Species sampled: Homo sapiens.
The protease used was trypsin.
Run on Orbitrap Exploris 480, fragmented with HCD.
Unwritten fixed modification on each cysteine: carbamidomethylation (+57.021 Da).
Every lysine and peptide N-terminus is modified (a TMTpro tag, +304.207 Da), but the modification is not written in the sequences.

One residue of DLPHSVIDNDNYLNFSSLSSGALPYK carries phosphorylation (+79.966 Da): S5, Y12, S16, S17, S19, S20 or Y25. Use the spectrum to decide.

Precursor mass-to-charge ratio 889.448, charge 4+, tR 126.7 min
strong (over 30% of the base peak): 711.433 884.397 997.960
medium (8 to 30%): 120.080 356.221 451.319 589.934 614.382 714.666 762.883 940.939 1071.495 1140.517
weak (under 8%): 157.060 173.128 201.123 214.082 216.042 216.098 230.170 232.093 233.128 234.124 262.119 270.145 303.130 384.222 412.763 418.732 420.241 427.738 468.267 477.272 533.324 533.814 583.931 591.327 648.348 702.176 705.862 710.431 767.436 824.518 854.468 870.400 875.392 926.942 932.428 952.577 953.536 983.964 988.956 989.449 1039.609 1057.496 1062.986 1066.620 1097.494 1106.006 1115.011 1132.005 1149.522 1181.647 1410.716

The modified site is Y12, giving DLPHSVIDNDNY(+79.97)LNFSSLSSGALPYK. Ion evidence (b12²⁺ at 884.397, b13²⁺ at 940.939 and b14²⁺ at 997.960) fits Y12, not S16. b12²⁺ at 884.397, b13²⁺ at 940.939 and b14²⁺ at 997.960: consistent with Y12, not with S17. Compatible with b10²⁺ at 705.862, b11²⁺ at 762.883 and b7 at 1066.620: Y12. Not compatible: S5.

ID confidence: high, 99%
Annotated peaks:
y1	451.319
y2	614.382
y3	711.433
y3²⁺	356.221
y4	824.518
y4²⁺	412.763
y6	952.577
y7	1039.609
b1	420.241
b2	533.324
b4	767.436
b4²⁺	384.222
b5	854.468
b5²⁺	427.738
b6	953.536
b6²⁺	477.272
b7	1066.620
b7²⁺	533.814
b8	1181.647
b8²⁺	591.327
b9²⁺	648.348
b10	1410.716
b10²⁺	705.862
b11²⁺	762.883
b12²⁺	884.397
b13²⁺	940.939
b14²⁺	997.960
b15²⁺	1071.495
b16²⁺	1115.011
b5-H2O²⁺	418.732
b6-H2O²⁺	468.267
b12-H2O²⁺	875.392
b13-NH3²⁺	932.428
b14-H2O²⁺	988.956
b14-NH3²⁺	989.449
b15-NH3²⁺	1062.986
b16-H2O²⁺	1106.006
b17-H2O²⁺	1149.522
int. SL-CO	173.128
int. SL	201.123
int. SSG-H2O	214.082
int. SGA	216.098
int. SSG	232.093
int. NF-CO	234.124
int. NF	262.119
int. SSGA	303.130
imm. F	120.080
imm. Y(ph)	216.042